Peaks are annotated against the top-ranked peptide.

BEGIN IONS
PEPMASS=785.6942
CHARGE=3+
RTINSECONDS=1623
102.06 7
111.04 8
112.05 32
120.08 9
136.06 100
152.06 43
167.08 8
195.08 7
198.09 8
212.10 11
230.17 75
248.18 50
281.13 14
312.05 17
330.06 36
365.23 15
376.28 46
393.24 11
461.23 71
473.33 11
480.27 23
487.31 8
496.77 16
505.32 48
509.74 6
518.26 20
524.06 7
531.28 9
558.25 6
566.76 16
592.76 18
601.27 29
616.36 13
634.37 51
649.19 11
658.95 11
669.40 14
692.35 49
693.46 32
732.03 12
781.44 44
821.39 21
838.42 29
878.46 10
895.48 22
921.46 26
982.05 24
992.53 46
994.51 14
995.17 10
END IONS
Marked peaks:
376.28 y1 +K[TMT6plex]
505.32 y2 +E
634.37 y3 +E
781.44 y4 +F
895.48 y5 +N
992.53 y6 +P
496.77 y6^2
393.24 b1 +[TMT6plex]-Y
480.27 b2 +S
692.35 b4 +PD
821.39 b5 +E
487.31 y2-H2O
616.36 y3-H2O
878.46 y5-NH3
531.28 y7-H3PO4^2
102.06 immonium E
120.08 immonium F
230.17 whole tag
Best match: [TMT6plex]-YSPDEM[Oxidation]NNS[Phospho]PNFEEK[TMT6plex], confident
Modified residues: a TMT 6/10/11-plex tag on the N-terminus, oxidation on M6, phosphorylation on S9 and a TMT 6/10/11-plex tag on K15
Calculated mass: 2354.0180 Da
Explained intensity: 41%
Source protein: Genetic suppressor element 1 (GSE1, Q14687)
Position in protein: 849-863
Protein's organism: Homo sapiens
Order not fixed by the main ion series: P3-D4, M6-S9

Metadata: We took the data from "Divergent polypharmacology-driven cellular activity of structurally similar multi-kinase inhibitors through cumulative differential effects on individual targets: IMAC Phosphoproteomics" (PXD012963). Organism of origin: Homo sapiens. Sample details: strain: NCI-H1155; material: cells; health: lung cancer cell line; dose: 1 µM; time: 3 h; extract: IMAC phosphopeptide enrichment; tmt channels: DMSO vehicle, foretinib, cabozantinib (duplicates each). Digestion was done with trypsin. Tandem mass spectra were obtained on Q Exactive.